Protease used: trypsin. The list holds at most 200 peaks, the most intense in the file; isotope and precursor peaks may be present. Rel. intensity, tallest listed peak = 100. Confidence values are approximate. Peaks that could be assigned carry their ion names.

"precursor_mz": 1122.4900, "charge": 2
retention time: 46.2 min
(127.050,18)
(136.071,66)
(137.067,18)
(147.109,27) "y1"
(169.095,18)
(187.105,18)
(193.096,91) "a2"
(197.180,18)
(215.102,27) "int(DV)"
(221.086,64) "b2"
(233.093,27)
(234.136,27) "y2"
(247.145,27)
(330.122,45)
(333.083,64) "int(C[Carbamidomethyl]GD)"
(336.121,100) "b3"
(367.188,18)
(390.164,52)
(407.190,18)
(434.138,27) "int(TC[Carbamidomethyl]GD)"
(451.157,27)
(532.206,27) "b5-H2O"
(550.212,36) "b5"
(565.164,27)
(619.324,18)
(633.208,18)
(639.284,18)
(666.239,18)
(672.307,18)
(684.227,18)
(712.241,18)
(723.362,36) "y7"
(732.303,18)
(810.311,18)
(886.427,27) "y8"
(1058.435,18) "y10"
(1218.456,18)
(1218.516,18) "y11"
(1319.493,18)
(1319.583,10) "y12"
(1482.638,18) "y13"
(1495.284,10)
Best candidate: GYDVDVLYTC[Carbamidomethyl]GDYSESSVSK
Match probability: 99%
Elemental formula: C96H142N22O38S | Monoisotopic mass: 2242.9576 Da | Error: +3.5 ppm | Intensity explained: 50% | Cleavages seen: 11 of 19